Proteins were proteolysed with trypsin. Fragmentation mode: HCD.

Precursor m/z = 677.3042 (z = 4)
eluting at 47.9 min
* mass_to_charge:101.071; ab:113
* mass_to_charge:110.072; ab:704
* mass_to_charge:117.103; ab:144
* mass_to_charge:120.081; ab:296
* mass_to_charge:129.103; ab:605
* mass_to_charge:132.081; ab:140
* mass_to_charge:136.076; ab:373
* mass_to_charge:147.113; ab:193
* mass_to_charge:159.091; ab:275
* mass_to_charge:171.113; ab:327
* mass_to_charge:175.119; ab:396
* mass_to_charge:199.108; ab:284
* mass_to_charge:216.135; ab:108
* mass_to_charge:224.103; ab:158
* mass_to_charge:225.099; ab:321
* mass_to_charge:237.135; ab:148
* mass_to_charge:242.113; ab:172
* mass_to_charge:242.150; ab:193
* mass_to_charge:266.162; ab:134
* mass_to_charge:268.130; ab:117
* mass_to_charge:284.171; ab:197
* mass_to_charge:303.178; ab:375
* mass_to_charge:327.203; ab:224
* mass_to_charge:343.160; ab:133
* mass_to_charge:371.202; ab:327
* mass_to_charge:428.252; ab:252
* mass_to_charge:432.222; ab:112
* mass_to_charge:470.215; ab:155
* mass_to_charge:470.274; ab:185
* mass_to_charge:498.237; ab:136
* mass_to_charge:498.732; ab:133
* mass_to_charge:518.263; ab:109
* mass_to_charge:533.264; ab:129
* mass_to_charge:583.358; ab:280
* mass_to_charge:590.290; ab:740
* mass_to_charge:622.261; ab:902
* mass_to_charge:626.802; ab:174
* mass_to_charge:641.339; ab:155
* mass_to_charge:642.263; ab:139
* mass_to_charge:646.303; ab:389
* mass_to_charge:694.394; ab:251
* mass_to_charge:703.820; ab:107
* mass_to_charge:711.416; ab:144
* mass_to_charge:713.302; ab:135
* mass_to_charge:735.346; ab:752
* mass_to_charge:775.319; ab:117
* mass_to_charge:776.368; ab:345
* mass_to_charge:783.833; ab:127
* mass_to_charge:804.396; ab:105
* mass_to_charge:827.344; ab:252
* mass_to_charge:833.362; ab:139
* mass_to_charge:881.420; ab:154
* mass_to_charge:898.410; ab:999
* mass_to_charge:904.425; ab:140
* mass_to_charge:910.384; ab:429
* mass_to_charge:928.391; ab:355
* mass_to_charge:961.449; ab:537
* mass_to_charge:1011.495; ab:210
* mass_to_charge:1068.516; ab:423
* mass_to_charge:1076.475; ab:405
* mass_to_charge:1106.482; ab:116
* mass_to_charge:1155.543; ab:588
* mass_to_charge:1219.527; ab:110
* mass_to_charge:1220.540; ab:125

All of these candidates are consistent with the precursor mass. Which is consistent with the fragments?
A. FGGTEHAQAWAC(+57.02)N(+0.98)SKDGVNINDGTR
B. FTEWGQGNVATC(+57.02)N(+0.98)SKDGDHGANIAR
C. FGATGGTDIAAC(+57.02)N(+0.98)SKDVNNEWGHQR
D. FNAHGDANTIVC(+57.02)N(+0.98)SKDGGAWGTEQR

Answer D: FNAHGDANTIVC(+57.02)N(+0.98)SKDGGAWGTEQR.

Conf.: 99%
Explained peaks:
y5 590.290
Imm-H 110.072
y9 961.449
b9-18 910.384
y10 1076.475
y1 175.119
y12^2+ 646.303
y2 303.178
b9 928.391
y6 776.368
Imm-F 120.081
Imm-W 159.091
int. NTIV 428.252
b8 827.344
b4 470.215
y8 904.425
b6 642.263
y15^2+ 833.362
b7 713.302
y4 533.264
y14^2+ 783.833
y14-17^2+ 775.319
Imm-Q 101.071
y3 432.222
y13^2+ 703.820